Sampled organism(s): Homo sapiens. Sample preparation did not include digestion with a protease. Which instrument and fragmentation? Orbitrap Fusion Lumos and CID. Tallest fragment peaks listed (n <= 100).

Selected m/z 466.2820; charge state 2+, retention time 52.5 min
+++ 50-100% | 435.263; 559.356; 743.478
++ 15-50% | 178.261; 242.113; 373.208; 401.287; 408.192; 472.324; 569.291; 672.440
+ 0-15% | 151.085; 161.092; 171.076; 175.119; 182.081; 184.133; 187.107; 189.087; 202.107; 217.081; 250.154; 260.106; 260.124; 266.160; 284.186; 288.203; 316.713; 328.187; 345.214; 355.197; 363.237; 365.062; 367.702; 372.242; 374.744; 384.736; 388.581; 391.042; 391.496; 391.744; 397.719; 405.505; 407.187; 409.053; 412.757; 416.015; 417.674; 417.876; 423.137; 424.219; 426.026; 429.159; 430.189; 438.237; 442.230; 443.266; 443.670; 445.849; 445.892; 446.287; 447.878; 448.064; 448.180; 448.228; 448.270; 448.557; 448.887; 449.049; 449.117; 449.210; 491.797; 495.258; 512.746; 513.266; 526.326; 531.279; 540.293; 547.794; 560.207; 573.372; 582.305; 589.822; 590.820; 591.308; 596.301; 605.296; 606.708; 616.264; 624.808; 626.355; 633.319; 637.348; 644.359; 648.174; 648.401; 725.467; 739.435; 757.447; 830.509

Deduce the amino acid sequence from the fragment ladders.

The precursor, m/z 466.2820 with charge state 2+, has neutral mass 930.549 Da.

We read the y series from the C-terminus, starting from water plus a proton (19.018):
y1 175.119: +156.101 = R
y2 288.203: +113.084 = L/I
y3 401.287: +113.084 = L/I
y4 472.324: +71.037 = A
y5 559.356: +87.032 = S
y6 672.440: +113.084 = L/I
y7 743.478: +71.038 = A
y8 830.509: +87.031 = S
Between the last y ion and the whole peptide (MH+): 101.05 = T

b ladder, read from the N-terminal end, beginning with a proton (1.007):
b2 189.087: +188.080 = maybe G + M, or S + T; order not shown
b3 260.124: +71.037 = A
b4 373.208: +113.084 = L/I
b6 531.279: +158.071 = maybe A + S, or G + T; order not shown
b7 644.359: +113.080 = L/I
b8 757.447: +113.088 = L/I
Mass difference, last b ion to MH+ minus H2O: 156.10 = R

So the match is TSALSAILR, and its mass works out to 930.550 Da. The mass differences alone cannot distinguish L from I.

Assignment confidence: 99%
Ion assignments:
a(2)	161.092
b(2)-H2O	171.076
y(1)	175.119
b(2)	189.087
b(3)-H2O	242.113
b(3)	260.124
y(2)	288.203
a(4)	345.214
b(4)-H2O	355.197
y(7)-H2O(2+)	363.237
y(7)(2+)	372.242
b(4)	373.208
y(3)	401.287
b(5)-H2O	442.230
y(4)	472.324
b(6)-H2O	513.266
b(6)	531.279
y(5)	559.356
b(7)-H2O	626.355
b(7)	644.359
y(6)	672.440
y(7)-H2O	725.467
b(8)-H2O	739.435
y(7)	743.478
b(8)	757.447
y(8)	830.509